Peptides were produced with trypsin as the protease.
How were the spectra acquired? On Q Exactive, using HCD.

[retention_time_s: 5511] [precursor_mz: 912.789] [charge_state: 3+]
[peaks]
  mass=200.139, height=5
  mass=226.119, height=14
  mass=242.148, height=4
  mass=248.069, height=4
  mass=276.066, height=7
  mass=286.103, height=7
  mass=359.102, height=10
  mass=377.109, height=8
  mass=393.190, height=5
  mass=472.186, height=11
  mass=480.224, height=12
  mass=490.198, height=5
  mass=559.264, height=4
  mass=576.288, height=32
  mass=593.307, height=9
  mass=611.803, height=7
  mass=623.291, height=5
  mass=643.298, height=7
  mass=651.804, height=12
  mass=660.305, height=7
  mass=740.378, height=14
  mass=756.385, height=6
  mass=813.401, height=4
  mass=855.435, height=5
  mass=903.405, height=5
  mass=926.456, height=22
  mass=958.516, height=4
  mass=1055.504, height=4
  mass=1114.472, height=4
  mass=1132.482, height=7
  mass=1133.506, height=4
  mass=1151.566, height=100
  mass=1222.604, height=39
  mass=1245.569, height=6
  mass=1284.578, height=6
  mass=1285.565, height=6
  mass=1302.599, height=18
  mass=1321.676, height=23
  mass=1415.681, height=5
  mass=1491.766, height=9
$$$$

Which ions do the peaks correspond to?
226.119 int PQ, 242.148 int QL, 248.069 a2+, 276.066 b2+, 359.102 b3-H2O+, 377.109 b3+, 393.190 y3+, 472.186 b4-H2O+, 480.224 y4+, 490.198 b4+, 559.264 int PQWF, 576.288 y9++, 593.307 y5+, 611.803 y10++, 660.305 b6+, 740.378 y6+, 903.405 b8+, 926.456 y7+, 1114.472 b10-H2O+, 1132.482 b10+, 1151.566 y9+, 1222.604 y10+, 1245.569 b11+, 1284.578 b12-H2O+, 1285.565 b12-NH3+, 1302.599 b12+, 1321.676 y11+, 1415.681 b13+, 1491.766 y13+

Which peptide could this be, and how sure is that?
N[+0.9840]C[+57.0215]TIGLNETQLGIVAPQWFISSMR
Certainty: secure, 99%

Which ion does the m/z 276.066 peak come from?
The identity of the m/z 276.066 peak is b2+: the first 2 residues (NC), charge 1+.

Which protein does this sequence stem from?
Enoyl-CoA delta isomerase 1, mitochondrial (PSYICH_LOCUS3937, A0A9P0CJ71), residues 147 to 170.

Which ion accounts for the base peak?
m/z 1151.566: y9+, the last 9 residues (PQWFISSMR), charge 1+.

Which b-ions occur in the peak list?
b2, b3, b4, b6, b8, b10, b11, b12 and b13.